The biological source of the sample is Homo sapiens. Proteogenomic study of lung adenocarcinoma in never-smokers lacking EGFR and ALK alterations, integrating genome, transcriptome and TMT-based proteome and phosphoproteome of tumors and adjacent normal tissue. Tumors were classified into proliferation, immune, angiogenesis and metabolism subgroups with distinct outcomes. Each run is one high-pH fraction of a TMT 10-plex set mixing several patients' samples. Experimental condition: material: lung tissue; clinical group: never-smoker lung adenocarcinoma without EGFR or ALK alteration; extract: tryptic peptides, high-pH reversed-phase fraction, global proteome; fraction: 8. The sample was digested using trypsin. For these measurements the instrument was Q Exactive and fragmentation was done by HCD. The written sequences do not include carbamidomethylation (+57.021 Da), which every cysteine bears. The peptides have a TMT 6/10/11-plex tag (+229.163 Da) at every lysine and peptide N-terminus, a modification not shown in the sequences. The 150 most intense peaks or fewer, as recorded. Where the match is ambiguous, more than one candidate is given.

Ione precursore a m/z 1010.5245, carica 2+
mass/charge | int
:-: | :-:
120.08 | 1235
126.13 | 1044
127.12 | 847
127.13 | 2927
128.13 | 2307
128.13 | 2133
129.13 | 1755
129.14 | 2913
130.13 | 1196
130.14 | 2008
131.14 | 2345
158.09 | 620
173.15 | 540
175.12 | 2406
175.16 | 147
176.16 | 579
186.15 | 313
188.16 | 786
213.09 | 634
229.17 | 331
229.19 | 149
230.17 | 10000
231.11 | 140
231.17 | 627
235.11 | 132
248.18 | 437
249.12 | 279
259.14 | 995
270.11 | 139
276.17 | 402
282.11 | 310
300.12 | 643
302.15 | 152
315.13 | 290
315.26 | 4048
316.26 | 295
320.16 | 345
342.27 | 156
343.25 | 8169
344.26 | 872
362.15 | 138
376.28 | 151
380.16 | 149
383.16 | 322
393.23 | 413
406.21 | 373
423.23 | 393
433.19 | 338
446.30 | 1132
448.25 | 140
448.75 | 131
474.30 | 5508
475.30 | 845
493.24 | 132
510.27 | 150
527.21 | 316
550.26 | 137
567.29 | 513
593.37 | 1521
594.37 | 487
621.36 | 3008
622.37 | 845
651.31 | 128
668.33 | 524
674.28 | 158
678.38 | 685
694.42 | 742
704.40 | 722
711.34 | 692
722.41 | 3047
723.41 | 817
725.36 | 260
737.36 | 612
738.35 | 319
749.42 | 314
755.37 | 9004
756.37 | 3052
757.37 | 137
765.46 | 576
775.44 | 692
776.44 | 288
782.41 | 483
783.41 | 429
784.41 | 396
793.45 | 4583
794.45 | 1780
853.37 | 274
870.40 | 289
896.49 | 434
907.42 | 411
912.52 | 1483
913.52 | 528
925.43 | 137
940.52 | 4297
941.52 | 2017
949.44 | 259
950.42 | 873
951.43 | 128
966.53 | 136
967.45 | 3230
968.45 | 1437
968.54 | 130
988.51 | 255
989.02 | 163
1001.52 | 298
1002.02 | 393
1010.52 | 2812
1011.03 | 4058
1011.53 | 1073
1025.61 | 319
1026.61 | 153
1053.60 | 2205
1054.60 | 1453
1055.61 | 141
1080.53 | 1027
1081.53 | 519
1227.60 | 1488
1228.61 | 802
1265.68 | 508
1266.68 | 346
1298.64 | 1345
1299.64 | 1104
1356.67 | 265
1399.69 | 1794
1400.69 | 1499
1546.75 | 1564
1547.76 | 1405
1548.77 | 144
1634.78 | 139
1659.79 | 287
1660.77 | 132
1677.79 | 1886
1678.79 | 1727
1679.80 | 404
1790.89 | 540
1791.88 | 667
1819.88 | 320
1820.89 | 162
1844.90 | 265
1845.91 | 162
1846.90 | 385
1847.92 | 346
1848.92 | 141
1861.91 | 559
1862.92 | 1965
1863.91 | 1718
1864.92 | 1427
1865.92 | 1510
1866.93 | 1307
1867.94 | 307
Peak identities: y1 (175.12); y2 (276.17); y3 (423.23); y4 (510.27); y5 (567.29); y6 (668.33); y7 (755.37); y8 (870.40); y9 (967.45); y10 (1080.53); y11 (1227.60); y12 (1298.64); y13 (1399.69); y14 (1546.75); y15 (1677.79); b1 (343.25); b2 (474.30); b3 (621.36); b4 (722.41); b5 (793.45); b6 (940.52); b7 (1053.60); b9 (1265.68); y1-NH3 (158.09); y2-NH3 (259.14); y3-NH3 (406.21); y4-NH3 (493.24); y5-NH3 (550.26); y6-NH3 (651.31); y7-H2O (737.36); y7-NH3 (738.35); y8-NH3 (853.37); y9-H2O (949.44); y9-NH3 (950.42); y15-H2O (1659.79); y15-NH3 (1660.77); b4-H2O (704.40); b5-H2O (775.44); a1 (315.26); a2 (446.30); a3 (593.37); a4 (694.42); a5 (765.46); a6 (912.52); a7 (1025.61); parent-H2O++ (1001.52); parent++ (1010.52); int(PD) (213.09); int(FT-H2O) (231.11); int(SF) (235.11); int(FT) (249.12); int(PDS-H2O) (282.11); int(PDS) (300.12); int(FTA-H2O) (302.15); int(FTA) (320.16); int(MFT-H2O) (362.15); int(MFT) (380.16); F immonium (120.08); whole tag (230.17); reporter ion (126.13); reporter ion (127.12); reporter ion (127.13); reporter ion (128.13); reporter ion (128.13); reporter ion (129.13); reporter ion (129.14); reporter ion (130.13); reporter ion (130.14); reporter ion (131.14); whole tag iso1 (231.17); a1 iso1 (316.26); b1 iso1 (344.26); b2 iso1 (475.30); a3 iso1 (594.37); b3 iso1 (622.37); b4 iso1 (723.41); y7 iso1 (756.37); y7 iso2 (757.37); b5-H2O iso1 (776.44); b5 iso1 (794.45); a6 iso1 (913.52); b6 iso1 (941.52); y9-NH3 iso1 (951.43); y9 iso1 (968.45); parent-H2O++ iso1 (1002.02); parent++ iso1 (1011.03); parent++ iso2 (1011.53); a7 iso1 (1026.61); b7 iso1 (1054.60); b7 iso2 (1055.61); y10 iso1 (1081.53); y11 iso1 (1228.61); b9 iso1 (1266.68); y12 iso1 (1299.64); y13 iso1 (1400.69); y14 iso1 (1547.76); y14 iso2 (1548.77); y15 iso1 (1678.79); y15 iso2 (1679.80)
Suggested sequence: LMFTAFLPDSTGSFTR, 0.99
Mods: only the fixed ones; Calculated monoisotopic mass: 2019.0338 Da; Precursor mass error: +0.3 ppm; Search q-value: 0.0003; Species: Homo sapiens; Order not fixed by the main ion series: none